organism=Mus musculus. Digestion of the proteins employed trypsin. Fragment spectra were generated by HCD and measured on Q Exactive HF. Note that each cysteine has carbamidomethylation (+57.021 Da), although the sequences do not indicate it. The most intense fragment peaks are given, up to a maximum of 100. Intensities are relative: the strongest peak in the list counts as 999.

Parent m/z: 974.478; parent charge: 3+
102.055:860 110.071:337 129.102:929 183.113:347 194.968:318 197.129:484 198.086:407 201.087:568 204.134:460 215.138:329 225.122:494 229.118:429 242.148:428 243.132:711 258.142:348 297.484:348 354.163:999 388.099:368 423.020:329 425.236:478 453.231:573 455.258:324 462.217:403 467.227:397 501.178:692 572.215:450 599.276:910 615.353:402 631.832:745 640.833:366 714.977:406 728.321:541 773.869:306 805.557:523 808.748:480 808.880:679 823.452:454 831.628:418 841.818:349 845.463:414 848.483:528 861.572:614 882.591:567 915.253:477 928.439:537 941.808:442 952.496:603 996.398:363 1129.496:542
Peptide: (pyro)-QLEVEKLELQSALEEAEASLEHEEGK, probability 90%
PTMs: cyclisation to pyroglutamate on the N-terminus | Molecular formula: C125H201N31O49 | Monoisotopic mass: 2920.4189 Da | Matched intensity: 42% | Cleavages seen: 11 of 25 | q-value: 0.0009 | Source protein: Myosin-6 (Myh6, Q02566) | Organism: Mus musculus | Order not fixed by the main ion series: Q1-L2, E5-L7, L9-S11, A12-A18, S19-L20, G25-K26
Peak assignments: b3 at 354.163; y1-H2O at 129.102; y5 at 599.276; immonium E at 102.055; b11-H2O^2 at 631.832; b8 at 952.496; b4 at 453.231; y6 at 728.321; y8 at 928.439; b2 at 225.122; a2 at 197.129; a4 at 425.236; y2 at 204.134; b7 at 823.452; y4 at 462.217; b11^2 at 640.833; immonium H at 110.071